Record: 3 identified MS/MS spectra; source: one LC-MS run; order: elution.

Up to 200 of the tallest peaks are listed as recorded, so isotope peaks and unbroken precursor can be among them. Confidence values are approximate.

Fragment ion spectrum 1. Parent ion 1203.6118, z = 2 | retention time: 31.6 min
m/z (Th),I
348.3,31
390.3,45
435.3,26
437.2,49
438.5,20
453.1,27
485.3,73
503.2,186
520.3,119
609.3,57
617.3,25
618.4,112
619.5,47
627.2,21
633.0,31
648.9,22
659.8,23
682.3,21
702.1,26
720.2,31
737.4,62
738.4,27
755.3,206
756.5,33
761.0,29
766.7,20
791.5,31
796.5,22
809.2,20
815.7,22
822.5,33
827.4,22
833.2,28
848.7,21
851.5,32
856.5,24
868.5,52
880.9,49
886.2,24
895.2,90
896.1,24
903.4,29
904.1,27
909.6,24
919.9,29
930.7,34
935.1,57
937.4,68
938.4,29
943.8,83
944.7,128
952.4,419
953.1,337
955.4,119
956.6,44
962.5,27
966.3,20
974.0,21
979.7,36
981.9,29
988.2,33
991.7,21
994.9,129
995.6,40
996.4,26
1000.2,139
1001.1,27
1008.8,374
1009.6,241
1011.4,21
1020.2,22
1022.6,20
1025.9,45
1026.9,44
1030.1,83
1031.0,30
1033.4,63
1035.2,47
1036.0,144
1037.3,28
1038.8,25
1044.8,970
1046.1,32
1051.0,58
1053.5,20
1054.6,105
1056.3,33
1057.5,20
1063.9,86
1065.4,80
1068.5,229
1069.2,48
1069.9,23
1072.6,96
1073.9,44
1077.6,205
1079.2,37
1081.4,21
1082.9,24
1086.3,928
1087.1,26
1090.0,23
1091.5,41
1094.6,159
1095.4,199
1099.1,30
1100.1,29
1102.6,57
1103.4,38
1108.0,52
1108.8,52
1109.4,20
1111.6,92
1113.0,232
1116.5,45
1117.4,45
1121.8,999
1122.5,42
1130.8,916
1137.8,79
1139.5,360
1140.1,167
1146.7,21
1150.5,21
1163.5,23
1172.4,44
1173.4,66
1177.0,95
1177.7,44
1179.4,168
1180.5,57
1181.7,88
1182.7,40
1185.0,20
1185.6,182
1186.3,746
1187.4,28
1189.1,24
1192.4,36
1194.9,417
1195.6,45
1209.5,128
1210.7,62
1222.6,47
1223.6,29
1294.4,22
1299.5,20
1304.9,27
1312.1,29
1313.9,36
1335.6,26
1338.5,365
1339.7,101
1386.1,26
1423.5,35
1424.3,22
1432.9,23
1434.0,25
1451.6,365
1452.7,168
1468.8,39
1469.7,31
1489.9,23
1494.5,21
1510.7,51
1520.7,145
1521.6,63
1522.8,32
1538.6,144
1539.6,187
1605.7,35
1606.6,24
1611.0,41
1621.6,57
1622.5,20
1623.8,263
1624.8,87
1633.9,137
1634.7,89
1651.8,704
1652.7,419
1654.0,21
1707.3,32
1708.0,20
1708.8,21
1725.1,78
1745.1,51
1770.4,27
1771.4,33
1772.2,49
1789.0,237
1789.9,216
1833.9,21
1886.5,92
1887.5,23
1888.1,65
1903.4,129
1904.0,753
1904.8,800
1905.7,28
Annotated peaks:
390.3 → y4
485.3 → y5-H2O
503.2 → y5
618.4 → y6
619.5 → y6 isotope
682.3 → b6
755.3 → y7
756.5 → y7 isotope
868.5 → y8
937.4 → y9-H2O
944.7 → y17 2+
952.4 → b17 2+
955.4 → y9
956.6 → y9 isotope
1044.8 → b19 2+
1054.6 → y19 2+
1068.5 → y10
1111.6 → y20 2+
1130.8 → b21 2+
1194.9 → parent-H2O 2+
1209.5 → b11
1338.5 → b12
1339.7 → b12 isotope
1451.6 → b13
1452.7 → b13 isotope
1468.8 → y13
1469.7 → y13 isotope
1520.7 → b14-H2O
1538.6 → b14
1623.8 → a15
1651.8 → b15
1652.7 → b15 isotope
Ranked matches:
  LANGYYNAARDELSIHDLATAK, 99%
Precursor mass error: +4.8 ppm
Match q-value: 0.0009
Stretches of unproven order: L1-A2, G4-Y5, N7-A9, R10-D11, T20-A21

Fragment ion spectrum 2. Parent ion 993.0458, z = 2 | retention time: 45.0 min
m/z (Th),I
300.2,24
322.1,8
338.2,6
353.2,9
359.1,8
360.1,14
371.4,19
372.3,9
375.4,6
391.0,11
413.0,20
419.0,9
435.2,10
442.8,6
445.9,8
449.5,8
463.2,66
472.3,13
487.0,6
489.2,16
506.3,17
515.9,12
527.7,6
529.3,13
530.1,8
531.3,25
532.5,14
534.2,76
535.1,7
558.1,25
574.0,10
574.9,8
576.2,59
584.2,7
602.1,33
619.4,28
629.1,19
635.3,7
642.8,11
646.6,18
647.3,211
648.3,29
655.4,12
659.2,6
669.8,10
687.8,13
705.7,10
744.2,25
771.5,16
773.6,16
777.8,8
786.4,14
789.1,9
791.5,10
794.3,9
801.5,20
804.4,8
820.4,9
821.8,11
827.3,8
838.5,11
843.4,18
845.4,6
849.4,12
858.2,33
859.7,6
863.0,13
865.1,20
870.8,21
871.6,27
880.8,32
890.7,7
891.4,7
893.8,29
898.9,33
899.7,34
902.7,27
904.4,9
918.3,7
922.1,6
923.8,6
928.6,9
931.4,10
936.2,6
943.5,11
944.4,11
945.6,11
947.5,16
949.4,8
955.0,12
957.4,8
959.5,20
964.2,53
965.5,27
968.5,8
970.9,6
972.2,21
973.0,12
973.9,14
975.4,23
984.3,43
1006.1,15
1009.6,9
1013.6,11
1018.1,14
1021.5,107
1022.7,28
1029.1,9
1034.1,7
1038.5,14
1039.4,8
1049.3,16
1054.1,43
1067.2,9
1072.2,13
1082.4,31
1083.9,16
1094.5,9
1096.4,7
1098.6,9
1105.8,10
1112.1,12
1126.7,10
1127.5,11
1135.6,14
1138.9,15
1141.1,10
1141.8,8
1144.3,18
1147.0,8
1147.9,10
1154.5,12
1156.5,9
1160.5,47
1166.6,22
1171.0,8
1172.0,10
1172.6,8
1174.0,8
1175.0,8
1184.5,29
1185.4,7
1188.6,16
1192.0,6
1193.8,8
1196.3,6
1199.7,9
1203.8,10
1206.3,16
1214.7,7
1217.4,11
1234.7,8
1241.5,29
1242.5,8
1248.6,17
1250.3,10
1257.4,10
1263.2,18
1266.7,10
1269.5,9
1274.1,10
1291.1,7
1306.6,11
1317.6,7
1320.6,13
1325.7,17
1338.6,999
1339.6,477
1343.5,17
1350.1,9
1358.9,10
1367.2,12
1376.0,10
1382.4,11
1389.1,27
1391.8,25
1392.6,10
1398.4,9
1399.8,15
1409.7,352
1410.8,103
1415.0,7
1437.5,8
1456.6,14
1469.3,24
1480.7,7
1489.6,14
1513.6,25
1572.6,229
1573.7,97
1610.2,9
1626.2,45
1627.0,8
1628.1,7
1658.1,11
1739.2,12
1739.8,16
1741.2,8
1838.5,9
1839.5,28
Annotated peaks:
300.2 → b3
558.1 → b5-H2O
576.2 → b5
619.4 → a6
647.3 → b6
648.3 → b6 isotope
744.2 → b7
858.2 → y8
964.2 → b9
1021.5 → y9
1022.7 → y9 isotope
1166.6 → y10-H2O
1184.5 → y10
1185.4 → y10 isotope
1241.5 → y11
1242.5 → y11 isotope
1338.6 → y12
1339.6 → y12 isotope
1391.8 → y13-H2O
1392.6 → y13-H2O isotope
1409.7 → y13
1410.8 → y13 isotope
1513.6 → b14
1572.6 → y14
1573.7 → y14 isotope
Ranked matches:
  IDAIYAPGYYSEIGLIVK, 99%
Precursor mass error: +10.7 ppm
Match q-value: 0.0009
Stretches of unproven order: I1-A3, S11-G14, L15-K18

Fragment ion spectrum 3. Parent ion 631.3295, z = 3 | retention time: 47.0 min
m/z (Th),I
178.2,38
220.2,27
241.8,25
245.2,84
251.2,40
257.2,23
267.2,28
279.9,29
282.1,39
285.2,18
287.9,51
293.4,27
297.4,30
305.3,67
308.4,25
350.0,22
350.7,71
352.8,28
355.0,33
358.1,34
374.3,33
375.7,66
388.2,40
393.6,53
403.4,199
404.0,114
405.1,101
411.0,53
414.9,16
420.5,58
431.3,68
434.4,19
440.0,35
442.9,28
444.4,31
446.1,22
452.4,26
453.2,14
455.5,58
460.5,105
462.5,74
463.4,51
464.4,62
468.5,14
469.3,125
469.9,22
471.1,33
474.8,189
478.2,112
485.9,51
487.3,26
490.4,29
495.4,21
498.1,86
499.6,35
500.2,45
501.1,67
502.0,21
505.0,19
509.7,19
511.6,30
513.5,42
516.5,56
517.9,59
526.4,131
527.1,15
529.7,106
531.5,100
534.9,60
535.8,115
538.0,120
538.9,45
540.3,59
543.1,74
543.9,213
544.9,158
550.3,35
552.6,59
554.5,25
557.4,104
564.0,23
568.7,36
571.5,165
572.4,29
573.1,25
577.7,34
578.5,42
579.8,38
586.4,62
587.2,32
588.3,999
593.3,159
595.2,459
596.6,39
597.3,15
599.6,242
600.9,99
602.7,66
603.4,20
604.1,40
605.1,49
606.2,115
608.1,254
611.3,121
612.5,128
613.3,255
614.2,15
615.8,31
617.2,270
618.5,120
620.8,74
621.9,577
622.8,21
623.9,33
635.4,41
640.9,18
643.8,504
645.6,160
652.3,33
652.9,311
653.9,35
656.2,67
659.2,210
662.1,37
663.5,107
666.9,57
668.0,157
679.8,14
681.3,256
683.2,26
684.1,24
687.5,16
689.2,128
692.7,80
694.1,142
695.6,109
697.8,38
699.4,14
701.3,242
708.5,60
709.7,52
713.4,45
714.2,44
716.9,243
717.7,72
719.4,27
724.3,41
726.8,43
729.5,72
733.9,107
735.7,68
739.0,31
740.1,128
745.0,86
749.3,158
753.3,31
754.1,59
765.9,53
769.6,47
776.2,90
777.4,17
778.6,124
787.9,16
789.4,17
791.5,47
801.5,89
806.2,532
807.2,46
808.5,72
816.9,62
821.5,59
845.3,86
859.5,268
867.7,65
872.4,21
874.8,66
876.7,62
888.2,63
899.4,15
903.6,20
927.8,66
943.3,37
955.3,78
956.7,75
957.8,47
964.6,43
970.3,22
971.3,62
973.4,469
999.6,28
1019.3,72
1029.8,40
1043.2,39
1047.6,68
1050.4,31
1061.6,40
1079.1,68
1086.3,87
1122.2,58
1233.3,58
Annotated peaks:
460.5 → y8 2+
478.2 → b9-H2O 2+
498.1 → b5-NH3
543.9 → b10 2+
588.3 → y5 or y10 2+
617.2 → b11 2+
643.8 → b12-H2O 2+
652.9 → b12 2+
659.2 → y6
681.3 → b13 2+
689.2 → y12 2+ or a7
740.1 → y13 2+
806.2 → y7
807.2 → y7 isotope
845.3 → b8
859.5 → b16 2+
973.4 → b9
1086.3 → b10
Ranked matches:
  TAIQTAMQQIFAGQDIR, 99%
Precursor mass error: +2.4 ppm
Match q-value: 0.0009
Stretches of unproven order: T1-Q4, T5-Q8, Q14-I16

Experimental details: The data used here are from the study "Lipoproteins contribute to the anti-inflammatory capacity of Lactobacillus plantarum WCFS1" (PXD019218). The sample was obtained from Lactiplantibacillus plantarum WCFS1. Lactobacillus plantarum WCFS1 wild type and its lgt (prolipoprotein diacylglyceryl transferase) deletion mutant were compared by proteomics of culture supernatant proteins. The aim was to see how loss of lipoprotein acylation changes the secreted proteins, including release of lipoproteins. The digest was prepared with trypsin. Acquisition details: instrument LTQ Orbitrap, fragmentation CID. Fragment masses are of low resolution, good to about 0.5 m/z.